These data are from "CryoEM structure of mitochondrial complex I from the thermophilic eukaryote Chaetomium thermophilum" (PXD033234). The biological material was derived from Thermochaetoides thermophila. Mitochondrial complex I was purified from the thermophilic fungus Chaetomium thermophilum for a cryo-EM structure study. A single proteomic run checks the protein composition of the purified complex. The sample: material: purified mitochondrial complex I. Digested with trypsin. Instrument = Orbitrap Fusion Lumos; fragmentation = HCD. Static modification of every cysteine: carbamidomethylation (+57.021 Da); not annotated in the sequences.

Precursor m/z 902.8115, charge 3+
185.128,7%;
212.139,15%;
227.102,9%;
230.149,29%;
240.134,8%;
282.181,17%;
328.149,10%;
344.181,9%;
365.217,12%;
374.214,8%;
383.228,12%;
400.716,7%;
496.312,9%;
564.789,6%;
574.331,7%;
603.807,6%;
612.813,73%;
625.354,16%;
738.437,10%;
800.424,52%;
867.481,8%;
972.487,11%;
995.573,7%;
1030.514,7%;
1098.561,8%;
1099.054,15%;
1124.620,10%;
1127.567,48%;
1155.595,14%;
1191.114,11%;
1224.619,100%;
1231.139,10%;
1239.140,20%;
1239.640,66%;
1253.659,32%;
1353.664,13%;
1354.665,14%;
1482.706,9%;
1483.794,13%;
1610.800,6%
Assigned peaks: 1224.619 -> y11, 612.813 -> y11^2+, 800.424 -> y7, 1127.567 -> y10, 230.149 -> b2, 1239.140 -> y22^2+, 282.181 -> internal-PAI, 625.354 -> internal-PAITLE, 1099.054 -> y19^2+ isotope, 212.139 -> b2-18, 1354.665 -> y12 isotope, 1353.664 -> y12, 383.228 -> internal-PAIT, 328.149 -> internal-PET, 344.181 -> internal-TLE, 1482.706 -> y13, 227.102 -> internal-EP, 496.312 -> internal-PAITL, 1098.561 -> y19^2+, 374.214 -> y3, 1030.514 -> y9, 574.331 -> y5, 400.716 -> y7^2+, 185.128 -> internal-AI, 1610.800 -> y14, 603.807 -> y11-18^2+
First choice: TKPAITLELEKEEPPETPETVAQR
Chance of being right: 90%
Formula: C118H196N30O42; Monoisotopic mass: 2705.4123 Da; Error: +0.1 ppm; Share of listed intensity explained: 71%; Bonds covered: 11 of 23; Precursor neutral mass: 2705.413 Da; Order not fixed by the main ion series: T1-K2, P3-I5, T6-E10, E16-T17, P18-E19, T20-V21, A22-R24